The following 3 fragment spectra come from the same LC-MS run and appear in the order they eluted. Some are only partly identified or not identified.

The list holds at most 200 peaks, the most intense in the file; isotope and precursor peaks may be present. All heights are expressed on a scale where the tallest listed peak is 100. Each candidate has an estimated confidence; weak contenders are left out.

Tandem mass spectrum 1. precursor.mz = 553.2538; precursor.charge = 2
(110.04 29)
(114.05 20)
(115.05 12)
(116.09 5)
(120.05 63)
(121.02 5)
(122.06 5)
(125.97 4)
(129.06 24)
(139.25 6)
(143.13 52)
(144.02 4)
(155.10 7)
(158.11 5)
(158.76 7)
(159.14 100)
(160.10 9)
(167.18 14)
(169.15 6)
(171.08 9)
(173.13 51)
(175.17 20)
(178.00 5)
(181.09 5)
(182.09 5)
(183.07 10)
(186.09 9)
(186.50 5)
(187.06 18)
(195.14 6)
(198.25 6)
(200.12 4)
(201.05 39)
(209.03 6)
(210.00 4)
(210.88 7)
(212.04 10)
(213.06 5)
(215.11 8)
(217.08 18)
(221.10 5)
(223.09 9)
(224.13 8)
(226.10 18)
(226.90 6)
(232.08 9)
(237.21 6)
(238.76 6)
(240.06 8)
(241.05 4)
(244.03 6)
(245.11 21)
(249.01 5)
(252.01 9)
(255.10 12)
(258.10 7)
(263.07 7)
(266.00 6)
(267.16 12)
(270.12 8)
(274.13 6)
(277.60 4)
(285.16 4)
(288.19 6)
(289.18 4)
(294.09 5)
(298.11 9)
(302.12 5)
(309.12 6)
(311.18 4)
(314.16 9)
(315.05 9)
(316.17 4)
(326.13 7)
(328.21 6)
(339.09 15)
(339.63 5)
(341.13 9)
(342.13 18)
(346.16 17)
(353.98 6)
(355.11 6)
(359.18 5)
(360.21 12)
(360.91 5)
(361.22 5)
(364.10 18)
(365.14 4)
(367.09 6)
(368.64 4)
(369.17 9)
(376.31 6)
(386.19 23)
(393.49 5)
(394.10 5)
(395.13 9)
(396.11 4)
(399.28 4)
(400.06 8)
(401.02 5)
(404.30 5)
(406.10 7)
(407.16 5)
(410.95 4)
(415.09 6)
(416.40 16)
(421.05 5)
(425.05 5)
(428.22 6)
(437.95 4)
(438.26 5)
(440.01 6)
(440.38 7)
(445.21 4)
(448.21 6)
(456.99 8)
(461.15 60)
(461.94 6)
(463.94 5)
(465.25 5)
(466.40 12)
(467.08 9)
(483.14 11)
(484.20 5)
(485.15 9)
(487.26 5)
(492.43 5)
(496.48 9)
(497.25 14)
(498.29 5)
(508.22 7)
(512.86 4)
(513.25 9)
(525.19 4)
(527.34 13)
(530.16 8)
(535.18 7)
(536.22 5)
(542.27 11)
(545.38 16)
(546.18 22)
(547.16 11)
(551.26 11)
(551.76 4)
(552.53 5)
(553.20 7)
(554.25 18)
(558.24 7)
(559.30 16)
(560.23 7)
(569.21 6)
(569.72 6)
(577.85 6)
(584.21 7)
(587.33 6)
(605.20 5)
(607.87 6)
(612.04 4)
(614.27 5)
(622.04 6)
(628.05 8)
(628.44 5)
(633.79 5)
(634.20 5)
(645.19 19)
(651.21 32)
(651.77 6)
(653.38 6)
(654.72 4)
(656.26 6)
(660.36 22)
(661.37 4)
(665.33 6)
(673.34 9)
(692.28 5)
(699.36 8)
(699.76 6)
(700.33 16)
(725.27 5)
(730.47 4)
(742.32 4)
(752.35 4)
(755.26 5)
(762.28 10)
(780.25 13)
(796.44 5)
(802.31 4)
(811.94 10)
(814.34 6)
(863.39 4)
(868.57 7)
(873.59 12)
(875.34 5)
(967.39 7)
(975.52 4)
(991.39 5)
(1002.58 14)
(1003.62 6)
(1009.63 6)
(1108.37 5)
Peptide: AENAC(+57.02)VPPFT
Match probability: 0.99
Assigned peaks: 461.15 y4; 173.13 a2; 201.05 b2; 386.19 b4; 546.18 b5; 645.19 b6; 364.10 y3; 346.16 y3-H2O; 267.16 y2; 542.27 y5-H2O; 183.07 b2-H2O; 315.05 b3; 298.11 b3-NH3; 369.17 b4-NH3; 725.27 b7-NH3; 742.32 b7; 365.14 y3 iso1

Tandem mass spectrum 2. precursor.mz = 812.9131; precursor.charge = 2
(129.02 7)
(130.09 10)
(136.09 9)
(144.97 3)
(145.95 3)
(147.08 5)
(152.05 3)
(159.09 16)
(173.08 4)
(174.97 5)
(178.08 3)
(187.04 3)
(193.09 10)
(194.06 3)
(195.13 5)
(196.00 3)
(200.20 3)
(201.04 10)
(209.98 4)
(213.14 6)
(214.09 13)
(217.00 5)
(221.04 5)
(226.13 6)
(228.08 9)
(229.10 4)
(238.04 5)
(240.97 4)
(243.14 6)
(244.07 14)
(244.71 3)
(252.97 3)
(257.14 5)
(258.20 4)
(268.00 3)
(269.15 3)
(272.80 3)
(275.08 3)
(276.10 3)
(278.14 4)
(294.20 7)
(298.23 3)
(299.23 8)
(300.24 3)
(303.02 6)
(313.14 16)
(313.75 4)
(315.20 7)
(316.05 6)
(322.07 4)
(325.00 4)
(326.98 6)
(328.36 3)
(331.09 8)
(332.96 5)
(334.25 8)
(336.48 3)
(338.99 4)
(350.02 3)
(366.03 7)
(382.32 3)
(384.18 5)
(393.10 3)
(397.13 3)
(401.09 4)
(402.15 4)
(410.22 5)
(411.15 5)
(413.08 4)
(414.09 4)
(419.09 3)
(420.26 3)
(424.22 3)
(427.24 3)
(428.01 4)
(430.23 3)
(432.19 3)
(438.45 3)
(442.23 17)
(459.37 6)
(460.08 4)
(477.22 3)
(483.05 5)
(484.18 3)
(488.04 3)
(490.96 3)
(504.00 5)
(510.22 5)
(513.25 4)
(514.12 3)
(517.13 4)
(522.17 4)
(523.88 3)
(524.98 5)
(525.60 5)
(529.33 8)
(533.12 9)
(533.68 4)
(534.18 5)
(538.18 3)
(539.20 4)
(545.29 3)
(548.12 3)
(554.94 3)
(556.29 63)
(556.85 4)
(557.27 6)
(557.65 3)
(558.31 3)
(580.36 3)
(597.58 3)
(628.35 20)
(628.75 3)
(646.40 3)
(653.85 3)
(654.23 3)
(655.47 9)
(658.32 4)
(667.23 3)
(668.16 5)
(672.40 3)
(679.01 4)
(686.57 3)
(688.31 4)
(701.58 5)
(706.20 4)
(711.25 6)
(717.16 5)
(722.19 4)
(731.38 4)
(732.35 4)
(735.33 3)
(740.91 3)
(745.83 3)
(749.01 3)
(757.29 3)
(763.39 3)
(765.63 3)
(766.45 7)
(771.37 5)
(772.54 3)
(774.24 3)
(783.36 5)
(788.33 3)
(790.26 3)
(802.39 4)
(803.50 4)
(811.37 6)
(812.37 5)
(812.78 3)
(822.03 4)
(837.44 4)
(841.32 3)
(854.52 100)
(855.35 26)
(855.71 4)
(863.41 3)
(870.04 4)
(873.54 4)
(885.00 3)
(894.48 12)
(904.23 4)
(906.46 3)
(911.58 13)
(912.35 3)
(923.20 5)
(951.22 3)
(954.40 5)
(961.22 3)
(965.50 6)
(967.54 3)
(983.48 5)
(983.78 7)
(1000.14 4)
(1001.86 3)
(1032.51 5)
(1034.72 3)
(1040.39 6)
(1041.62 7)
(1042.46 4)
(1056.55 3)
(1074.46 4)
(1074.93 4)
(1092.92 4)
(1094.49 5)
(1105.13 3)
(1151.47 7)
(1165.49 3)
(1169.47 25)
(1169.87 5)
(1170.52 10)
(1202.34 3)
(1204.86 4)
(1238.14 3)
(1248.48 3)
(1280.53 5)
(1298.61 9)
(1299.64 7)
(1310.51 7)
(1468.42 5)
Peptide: VGGLEE(+57.02)EPESVGPLR
Match probability: 0.55
Next best: VGGLEEE(+57.02)PESVGPLR [0.10]; something unlisted [0.35]
Assigned peaks (top candidate): 854.52 y8; 855.35 y8 iso1; 1169.47 y10; 628.35 y6; 442.23 y4; 214.09 b3; 1298.61 y11; 299.23 a4; 1299.64 y11 iso1; 965.50 y9-H2O; 771.37 b7; 983.48 y9; 837.44 y8-NH3; 772.54 b7 iso1; 1165.49 b11-H2O

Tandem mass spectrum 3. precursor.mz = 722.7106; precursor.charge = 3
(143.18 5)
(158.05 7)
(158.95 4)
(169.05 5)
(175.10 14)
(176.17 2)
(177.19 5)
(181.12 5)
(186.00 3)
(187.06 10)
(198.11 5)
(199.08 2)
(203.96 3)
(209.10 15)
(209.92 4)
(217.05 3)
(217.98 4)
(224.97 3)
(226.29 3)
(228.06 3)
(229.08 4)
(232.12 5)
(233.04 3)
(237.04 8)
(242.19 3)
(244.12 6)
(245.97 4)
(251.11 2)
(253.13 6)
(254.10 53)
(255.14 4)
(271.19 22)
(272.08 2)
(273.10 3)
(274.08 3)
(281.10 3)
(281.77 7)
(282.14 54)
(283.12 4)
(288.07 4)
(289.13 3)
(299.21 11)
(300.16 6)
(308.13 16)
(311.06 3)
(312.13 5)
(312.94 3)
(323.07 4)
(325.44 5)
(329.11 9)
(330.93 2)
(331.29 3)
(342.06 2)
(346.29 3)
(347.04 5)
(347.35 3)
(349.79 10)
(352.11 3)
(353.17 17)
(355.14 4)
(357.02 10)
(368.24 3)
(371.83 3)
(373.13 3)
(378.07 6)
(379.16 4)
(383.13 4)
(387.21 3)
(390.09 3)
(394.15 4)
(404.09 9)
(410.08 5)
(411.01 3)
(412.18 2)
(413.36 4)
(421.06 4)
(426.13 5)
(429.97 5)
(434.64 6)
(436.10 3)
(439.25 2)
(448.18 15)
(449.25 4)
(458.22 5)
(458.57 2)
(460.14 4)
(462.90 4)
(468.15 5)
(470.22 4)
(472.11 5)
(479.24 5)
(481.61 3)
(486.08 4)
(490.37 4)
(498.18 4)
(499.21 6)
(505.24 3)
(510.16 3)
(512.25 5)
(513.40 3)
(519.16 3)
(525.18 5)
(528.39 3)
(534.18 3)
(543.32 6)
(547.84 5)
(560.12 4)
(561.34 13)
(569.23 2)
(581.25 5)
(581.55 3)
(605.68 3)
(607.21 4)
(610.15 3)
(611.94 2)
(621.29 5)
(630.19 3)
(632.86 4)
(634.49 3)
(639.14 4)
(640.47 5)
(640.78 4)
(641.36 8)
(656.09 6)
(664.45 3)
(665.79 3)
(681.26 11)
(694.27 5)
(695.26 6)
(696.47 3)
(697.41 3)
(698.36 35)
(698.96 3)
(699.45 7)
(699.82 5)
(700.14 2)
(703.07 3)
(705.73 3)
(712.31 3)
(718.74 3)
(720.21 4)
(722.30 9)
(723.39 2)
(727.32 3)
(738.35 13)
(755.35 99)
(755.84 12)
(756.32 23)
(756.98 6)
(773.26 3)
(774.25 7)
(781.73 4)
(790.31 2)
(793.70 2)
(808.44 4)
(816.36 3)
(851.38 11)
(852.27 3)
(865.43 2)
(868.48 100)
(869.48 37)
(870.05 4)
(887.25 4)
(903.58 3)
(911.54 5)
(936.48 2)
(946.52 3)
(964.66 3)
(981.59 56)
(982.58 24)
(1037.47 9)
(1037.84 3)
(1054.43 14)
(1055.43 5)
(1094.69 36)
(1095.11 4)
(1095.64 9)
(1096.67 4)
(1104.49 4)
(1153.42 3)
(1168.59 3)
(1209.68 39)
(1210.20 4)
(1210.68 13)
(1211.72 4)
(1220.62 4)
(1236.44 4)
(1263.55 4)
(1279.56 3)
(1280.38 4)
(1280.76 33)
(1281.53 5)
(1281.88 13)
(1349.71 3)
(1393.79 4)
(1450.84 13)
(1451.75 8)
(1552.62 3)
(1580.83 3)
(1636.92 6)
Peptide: (+57.02)-QLAC(+57.02)GEGLADLIIGHLC(+57.02)IR
Match probability: 0.40
Next best: something unlisted [0.60]
Assigned peaks: 868.48 y7; 755.35 y6; 981.59 y8; 282.14 b2-NH3; 1209.68 y10; 869.48 y7 iso1; 1094.69 y9; 698.36 y5; 1280.76 y11; 982.58 y8 iso1; 271.19 a2 or y2-NH3; 353.17 b3-NH3; 448.18 y3; 1054.43 b10-H2O; 175.10 y1; 561.34 y4; 1450.84 y13; 738.35 y6-NH3; 299.21 b2; 349.79 y5++; 404.09 y10+++; 1636.92 y15; 512.25 b4-H2O; 1393.79 y12; 449.25 y3 iso1; 186.00 b1; 773.26 b7

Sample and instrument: Protease for the digest: trypsin. Fragmentation method: HCD. The fragment scans are low resolution (about ±0.5 m/z).